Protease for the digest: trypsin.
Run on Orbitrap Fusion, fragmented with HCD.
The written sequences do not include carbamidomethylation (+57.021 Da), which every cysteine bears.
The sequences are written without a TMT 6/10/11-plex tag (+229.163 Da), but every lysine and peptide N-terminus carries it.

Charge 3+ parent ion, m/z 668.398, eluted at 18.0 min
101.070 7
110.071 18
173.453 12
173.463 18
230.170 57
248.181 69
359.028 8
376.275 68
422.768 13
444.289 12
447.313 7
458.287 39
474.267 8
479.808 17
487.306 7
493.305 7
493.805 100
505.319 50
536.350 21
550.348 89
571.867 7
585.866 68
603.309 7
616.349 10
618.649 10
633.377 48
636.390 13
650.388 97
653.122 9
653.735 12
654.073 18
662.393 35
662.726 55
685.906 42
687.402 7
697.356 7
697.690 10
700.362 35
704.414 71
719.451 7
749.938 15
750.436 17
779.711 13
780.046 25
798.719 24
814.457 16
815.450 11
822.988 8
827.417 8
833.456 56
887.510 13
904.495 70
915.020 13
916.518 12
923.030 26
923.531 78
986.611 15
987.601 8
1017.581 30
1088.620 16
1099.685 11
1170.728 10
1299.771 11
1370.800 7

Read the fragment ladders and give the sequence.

For precursor m/z 668.398 and charge 3+: neutral mass 2002.172 Da.

The y-ion series, read from the C-terminus, with a start of 19.018 (water plus a proton):
y1 376.275: +357.257 = K(+229.16)
y2 505.319: +129.044 = E
y3 633.377: +128.058 = Q
y4 704.414: +71.037 = A
y5 833.456: +129.042 = E
y6 904.495: +71.039 = A
y7 1017.581: +113.086 = L/I
y8 1088.620: +71.039 = A
From the final y ion to the full peptide (MH+): 914.56 = a stretch of undetermined residues

b series | from N-terminus | start H+ (1.007):
b? 986.611: +985.604 = a stretch of undetermined residues
b? 1099.685: +113.074 = L/I
b? 1170.728: +71.043 = A
b? 1299.771: +129.043 = E
b? 1370.800: +71.029 = A
The last b ion falls 614.37 short of MH+ minus water, which corresponds to a stretch of undetermined residues

Together the steps give [914.56 Da]ALAEAQEK, with each open stretch written as its mass. L stands for leucine or isoleucine, which have the same mass.

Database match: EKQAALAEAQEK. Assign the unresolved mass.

- (tmt)-EK(tmt)QA: calculated 914.559, observed 914.56
Its calculated mass is 2002.167 Da, and the precursor gives 2002.172.

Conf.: 99%
Interpreted peaks: 101.070 -> imm Q, 230.170 -> cleaved tag, 376.275 -> y1, 422.768 -> b3 2+, 458.287 -> b4 2+, 487.306 -> y2-H2O, 493.805 -> b5 2+, 505.319 -> y2, 550.348 -> b6 2+, 585.866 -> b7 2+, 616.349 -> y3-NH3, 633.377 -> y3, 650.388 -> b8 2+, 662.393 -> parent-H2O 3+, 662.726 -> parent-NH3 3+, 685.906 -> b9 2+, 704.414 -> y4, 749.938 -> b10 2+, 750.436 -> b10 2+ M+1, 814.457 -> b11 2+, 815.450 -> y5-H2O, 822.988 -> y11 2+, 833.456 -> y5, 904.495 -> y6, 986.611 -> b5, 1017.581 -> y7, 1088.620 -> y8, 1099.685 -> b6, 1170.728 -> b7, 1299.771 -> b8, 1370.800 -> b9